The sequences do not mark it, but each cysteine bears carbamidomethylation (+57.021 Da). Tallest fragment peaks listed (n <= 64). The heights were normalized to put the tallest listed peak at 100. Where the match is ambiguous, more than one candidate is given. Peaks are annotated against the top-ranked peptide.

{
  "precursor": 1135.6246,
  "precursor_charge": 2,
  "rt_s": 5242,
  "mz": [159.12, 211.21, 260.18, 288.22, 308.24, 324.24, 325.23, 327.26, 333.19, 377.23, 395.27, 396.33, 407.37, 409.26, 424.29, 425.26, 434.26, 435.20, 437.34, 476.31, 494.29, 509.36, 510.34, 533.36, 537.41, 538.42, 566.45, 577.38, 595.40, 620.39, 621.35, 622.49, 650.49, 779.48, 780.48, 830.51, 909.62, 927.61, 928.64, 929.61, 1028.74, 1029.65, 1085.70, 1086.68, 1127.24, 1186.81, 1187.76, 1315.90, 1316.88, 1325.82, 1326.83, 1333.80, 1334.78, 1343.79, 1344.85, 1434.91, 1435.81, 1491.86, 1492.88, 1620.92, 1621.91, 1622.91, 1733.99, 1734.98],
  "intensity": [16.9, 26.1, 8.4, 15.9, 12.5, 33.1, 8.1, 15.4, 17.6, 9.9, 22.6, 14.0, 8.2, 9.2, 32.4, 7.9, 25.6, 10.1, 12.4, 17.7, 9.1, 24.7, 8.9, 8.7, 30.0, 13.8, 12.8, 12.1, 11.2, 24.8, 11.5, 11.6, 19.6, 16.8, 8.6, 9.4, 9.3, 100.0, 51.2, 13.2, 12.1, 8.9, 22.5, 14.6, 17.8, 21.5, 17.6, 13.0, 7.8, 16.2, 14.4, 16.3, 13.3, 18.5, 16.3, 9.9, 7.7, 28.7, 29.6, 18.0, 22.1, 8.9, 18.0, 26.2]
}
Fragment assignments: imm. W at 159.12, y2+ at 333.19, b4-NH3+ at 407.37, b4+ at 424.29, b4+ isotope at 425.26, y3+ at 434.26, y3+ isotope at 435.20, a5+ at 509.36, y4+ at 533.36, b5+ at 537.41, b5+ isotope at 538.42, y5+ at 620.39, y5+ isotope at 621.35, a6+ at 622.49, b6+ at 650.49, b7+ at 779.48, b7+ isotope at 780.48, y7+ at 830.51, a9+ or y8-H2O+ at 909.62, y8+ at 927.61, y8+ isotope at 928.64, y9+ at 1028.74, y9+ isotope at 1029.65, y10+ at 1085.70, y10+ isotope at 1086.68, y11+ at 1186.81, y11+ isotope at 1187.76, b13-H2O+ at 1325.82, b13-H2O+ isotope at 1326.83, y12+ at 1333.80, y12+ isotope at 1334.78, b13+ at 1343.79, b13+ isotope at 1344.85, y13+ at 1434.91, y13+ isotope at 1435.81, y14+ at 1491.86, y14+ isotope at 1492.88, y15+ at 1620.92, y15+ isotope at 1621.91, y16+ at 1733.99
Call: [+27.9949]-GKPLILEGTFTGTPPISVTWK (70%); GK[+27.9949]PLILEGTFTGTPPISVTWK (20%); something unlisted (10%)
Localization is not certain.
From protein: Titin (TTN, Q8WZ42); Location: 8809-8829

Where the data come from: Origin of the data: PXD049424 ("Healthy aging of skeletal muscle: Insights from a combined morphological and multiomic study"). Material from Homo sapiens was analysed. Sample details: material: skeletal muscle biopsy; clinical group: healthy (no neuromuscular disorder); extract: whole tissue protein lysate, tryptic digest. The protease here was trypsin. The instrument in this experiment was Orbitrap Fusion Lumos; ions were fragmented by HCD. Low-resolution MS/MS; allow 0.5 m/z on fragment masses.